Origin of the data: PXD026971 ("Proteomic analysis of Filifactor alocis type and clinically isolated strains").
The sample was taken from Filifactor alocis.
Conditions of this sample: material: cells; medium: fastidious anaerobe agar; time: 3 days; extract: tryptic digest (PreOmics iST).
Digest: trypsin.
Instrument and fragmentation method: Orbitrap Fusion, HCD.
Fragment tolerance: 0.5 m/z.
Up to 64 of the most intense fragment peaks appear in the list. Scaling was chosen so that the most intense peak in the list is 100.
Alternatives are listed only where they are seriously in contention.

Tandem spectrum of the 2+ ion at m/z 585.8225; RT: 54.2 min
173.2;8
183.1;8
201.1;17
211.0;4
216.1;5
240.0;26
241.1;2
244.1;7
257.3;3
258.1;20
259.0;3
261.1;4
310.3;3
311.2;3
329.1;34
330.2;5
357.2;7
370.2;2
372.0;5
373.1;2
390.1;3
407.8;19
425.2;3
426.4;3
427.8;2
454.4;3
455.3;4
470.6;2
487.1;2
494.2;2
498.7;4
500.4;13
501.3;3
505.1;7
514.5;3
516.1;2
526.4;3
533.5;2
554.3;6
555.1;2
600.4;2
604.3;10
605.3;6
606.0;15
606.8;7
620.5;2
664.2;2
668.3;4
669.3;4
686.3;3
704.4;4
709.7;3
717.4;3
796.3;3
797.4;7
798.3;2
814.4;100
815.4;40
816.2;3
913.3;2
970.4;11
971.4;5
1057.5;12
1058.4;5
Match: ISGVPIVDENK - very high
PTMs: none
Formula: C51H87N13O18
Monoisotopic mass: 1169.6292 Da
Mass error: +1.1 ppm
Intensity explained: 71%
Bond coverage: 9 of 10
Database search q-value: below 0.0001
Observed mass: 1169.630 Da
Residues the ladder does not order: N10-K11
Interpreted peaks: y7 = 814.4, y7 iso1 = 815.4, a4 = 329.1, b3-H2O = 240.0, b3 = 258.1, y7 2+ = 407.8, b2 = 201.1, y10 = 1057.5, y9 = 970.4, y5 = 604.3, b2-H2O = 183.1, a2 = 173.2, y2-NH3 = 244.1, b4 = 357.2, y4 = 505.1, y7-NH3 = 797.4, y9 iso1 = 971.4, y10 iso1 = 1058.4, y2 = 261.1, y3 = 390.1, y6 = 717.4, y7-H2O = 796.3, y4-H2O = 487.1, y7-NH3 iso1 = 798.3